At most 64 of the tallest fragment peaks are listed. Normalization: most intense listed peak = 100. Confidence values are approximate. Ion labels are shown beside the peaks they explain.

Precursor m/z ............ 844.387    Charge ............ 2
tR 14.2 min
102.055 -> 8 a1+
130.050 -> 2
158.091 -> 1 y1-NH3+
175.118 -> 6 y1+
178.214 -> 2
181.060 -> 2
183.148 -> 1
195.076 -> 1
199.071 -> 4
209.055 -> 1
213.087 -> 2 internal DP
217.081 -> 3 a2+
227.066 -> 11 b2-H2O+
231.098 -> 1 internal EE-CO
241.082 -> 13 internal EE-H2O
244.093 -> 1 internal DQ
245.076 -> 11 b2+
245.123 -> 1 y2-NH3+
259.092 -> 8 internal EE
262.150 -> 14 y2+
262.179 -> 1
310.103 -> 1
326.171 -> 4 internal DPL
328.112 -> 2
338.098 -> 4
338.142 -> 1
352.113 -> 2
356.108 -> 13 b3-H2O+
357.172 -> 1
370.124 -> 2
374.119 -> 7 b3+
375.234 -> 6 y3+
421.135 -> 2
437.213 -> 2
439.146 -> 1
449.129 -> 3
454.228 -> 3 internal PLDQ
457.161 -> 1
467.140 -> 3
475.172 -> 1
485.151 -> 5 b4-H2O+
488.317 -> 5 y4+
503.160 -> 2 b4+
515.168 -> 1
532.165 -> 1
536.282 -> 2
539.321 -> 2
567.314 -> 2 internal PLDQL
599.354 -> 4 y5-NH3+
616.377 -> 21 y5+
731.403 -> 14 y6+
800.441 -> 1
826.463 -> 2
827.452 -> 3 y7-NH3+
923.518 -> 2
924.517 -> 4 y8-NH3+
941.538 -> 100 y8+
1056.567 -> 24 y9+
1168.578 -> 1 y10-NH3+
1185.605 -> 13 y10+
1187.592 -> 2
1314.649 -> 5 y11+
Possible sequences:
1) EDEEEDPLDQLISR, secure, 99%
Modifications: none; Monoisotopic mass: 1686.7584 Da; Matched intensity: 85%; Backbone bonds with an ion: 11 of 13; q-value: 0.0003

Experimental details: Enzyme used for proteolysis: trypsin. The instrument used was Orbitrap Fusion Lumos.